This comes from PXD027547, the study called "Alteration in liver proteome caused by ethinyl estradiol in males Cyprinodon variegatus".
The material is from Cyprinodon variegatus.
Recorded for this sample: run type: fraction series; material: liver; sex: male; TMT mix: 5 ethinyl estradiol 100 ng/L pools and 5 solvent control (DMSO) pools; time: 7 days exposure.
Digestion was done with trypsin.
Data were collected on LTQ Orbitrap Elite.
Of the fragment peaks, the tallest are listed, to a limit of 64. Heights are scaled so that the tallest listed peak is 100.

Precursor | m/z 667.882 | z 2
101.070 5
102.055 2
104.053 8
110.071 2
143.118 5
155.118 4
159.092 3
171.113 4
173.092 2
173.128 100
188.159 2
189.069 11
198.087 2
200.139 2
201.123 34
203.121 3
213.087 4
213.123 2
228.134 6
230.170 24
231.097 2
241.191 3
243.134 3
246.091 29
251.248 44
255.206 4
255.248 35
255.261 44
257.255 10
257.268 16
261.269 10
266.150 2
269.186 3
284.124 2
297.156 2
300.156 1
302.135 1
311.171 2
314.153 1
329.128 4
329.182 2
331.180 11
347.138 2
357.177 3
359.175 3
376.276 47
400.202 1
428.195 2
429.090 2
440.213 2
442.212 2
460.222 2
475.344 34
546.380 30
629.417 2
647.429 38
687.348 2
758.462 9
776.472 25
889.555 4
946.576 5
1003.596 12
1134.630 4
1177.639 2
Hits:
  TVMGGLETAVK[TMT6plex] (high)
Modifications: a TMT 6/10/11-plex tag on K11
Molecular formula: C55[13C]4H104N13[15N]O18S
Matched intensity: 67%
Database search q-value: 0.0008
Measured neutral mass: 1333.749 Da
Fragment matches: 102.06 is E immonium | 104.05 is M immonium | 143.12 is int. GL-CO | 171.11 is int. GL | 173.09 is int. TA | 173.13 is a_2 | 189.07 is int. MG | 201.12 is b_2 | 213.09 is int. ET-H2O | 228.13 is int. GGL | 230.17 is whole tag | 231.10 is int. ET | 243.13 is int. LE | 246.09 is int. MGG | 284.12 is int. ETA-H2O | 300.16 is int. GLE | 302.14 is int. ETA | 314.15 is b_3-H2O | 357.18 is int. GGLE | 359.18 is int. MGGL | 376.28 is y_1 | 428.20 is b_5-H2O | 475.34 is y_2 | 546.38 is y_3 | 629.42 is y_4-H2O | 647.43 is y_4 | 758.46 is y_5-H2O | 776.47 is y_5 | 889.56 is y_6 | 946.58 is y_7 | 1003.60 is y_8 | 1134.63 is y_9